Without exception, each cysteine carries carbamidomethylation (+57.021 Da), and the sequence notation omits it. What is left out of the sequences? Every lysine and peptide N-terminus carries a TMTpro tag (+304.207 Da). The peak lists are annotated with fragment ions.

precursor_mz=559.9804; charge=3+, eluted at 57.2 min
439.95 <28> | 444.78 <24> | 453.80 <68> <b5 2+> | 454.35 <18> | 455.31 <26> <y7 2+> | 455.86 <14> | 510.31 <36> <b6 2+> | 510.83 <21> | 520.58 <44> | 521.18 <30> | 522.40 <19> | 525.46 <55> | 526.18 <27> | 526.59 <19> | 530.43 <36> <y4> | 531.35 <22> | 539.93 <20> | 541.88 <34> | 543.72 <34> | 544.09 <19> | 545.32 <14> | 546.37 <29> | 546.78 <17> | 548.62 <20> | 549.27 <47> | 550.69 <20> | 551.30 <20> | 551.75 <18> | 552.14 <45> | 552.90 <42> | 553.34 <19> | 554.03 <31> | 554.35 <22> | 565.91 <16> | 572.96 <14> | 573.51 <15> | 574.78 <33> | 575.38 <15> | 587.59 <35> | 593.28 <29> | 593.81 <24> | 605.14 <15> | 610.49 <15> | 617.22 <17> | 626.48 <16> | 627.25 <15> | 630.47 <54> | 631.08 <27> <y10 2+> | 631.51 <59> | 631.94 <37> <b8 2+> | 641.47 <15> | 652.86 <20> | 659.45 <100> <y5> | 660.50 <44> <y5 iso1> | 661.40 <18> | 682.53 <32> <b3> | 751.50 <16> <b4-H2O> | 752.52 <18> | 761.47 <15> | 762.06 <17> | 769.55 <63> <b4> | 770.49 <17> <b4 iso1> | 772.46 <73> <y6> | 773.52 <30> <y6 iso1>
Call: LTYSHLENIQR (confidence 99%)
Calculated mass: 1676.9171 Da | Error: +1.4 ppm | Backbone bonds with an ion: 7 of 10

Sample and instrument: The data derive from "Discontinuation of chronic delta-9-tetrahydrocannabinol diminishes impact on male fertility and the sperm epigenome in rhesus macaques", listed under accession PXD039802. Taxonomy: Macaca mulatta. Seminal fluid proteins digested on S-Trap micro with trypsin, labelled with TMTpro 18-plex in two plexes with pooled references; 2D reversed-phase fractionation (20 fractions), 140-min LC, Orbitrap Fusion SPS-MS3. Conditions of this sample: run type: fraction series; material: seminal fluid; mixed conditions: pre-THC, moderate THC, heavy THC and post-discontinuation samples plus pooled reference. The peptides come from proteins digested with trypsin. Data acquired on Orbitrap Fusion. Low-resolution MS/MS; allow 0.5 m/z on fragment masses.